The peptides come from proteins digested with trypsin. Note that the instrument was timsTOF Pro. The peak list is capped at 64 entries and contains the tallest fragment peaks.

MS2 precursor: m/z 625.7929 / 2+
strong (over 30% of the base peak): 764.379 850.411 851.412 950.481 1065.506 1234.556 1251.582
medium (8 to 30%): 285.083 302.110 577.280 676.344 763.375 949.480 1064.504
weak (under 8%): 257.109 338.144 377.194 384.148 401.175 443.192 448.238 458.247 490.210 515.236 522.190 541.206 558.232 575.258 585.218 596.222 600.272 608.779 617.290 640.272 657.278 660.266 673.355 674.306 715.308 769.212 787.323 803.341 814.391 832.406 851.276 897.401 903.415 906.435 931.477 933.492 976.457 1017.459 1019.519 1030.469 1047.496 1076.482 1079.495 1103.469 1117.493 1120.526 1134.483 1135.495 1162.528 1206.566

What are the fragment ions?
y3 +TEK	377.19
y4 +A	448.24
y5 +E	577.28
y6 +V	676.34
y7 +S	763.38
y8 +S	850.41
y9 +V	949.48
y10 +D	1064.50
b2 +WD	302.11
b3 +V	401.18
b6 +SSV	674.31
b7 +E	803.34
y8-H2O	832.41
y9-H2O	931.48
y10-NH3	1047.50
parent-NH3²⁺	617.29

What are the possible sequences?
WDVSSVEATEK
Certainty: almost certain, 99%

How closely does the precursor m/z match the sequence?
Error -9.1 ppm vs. calculated m/z 625.7986.

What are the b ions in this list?
b2, b3, b6 and b7.